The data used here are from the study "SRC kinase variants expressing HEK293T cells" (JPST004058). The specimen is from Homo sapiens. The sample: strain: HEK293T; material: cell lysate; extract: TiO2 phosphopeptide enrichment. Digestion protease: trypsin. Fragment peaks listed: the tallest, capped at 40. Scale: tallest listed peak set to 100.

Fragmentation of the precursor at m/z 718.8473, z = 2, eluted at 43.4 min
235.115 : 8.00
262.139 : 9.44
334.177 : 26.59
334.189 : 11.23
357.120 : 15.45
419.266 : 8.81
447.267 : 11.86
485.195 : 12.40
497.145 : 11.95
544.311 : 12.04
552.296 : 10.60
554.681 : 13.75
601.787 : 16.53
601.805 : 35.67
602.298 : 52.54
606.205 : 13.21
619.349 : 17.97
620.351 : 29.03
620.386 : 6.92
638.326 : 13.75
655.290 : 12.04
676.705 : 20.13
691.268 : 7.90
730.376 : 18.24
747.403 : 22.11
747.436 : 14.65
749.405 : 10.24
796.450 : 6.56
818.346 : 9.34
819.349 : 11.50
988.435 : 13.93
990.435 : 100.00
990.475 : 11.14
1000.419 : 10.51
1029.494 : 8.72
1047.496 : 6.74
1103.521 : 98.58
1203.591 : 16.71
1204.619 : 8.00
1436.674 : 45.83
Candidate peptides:
1) YAVLY[Phospho]QPLFDK, probability 99%
Mass error: +0.8 ppm
Bonds covered: 6 of 10
Protein match: Nucleosome assembly protein 1-like 1 (NAP1L1, P55209)
Precursor neutral mass: 1435.680 Da
Order not shown by the fragments: Y1-A2, P7-F9, D10-K11
Annotated peaks: 262.139 is y_2, 619.349 is y_5, 747.403 is y_6, 990.435 is y_7, 1103.521 is y_8, 601.805 is y_9 2+, 334.177 is b_3, 447.267 is b_4, 818.346 is b_6, 730.376 is y_6-NH3, 419.266 is a_4, 357.120 is internal-LY[Phospho]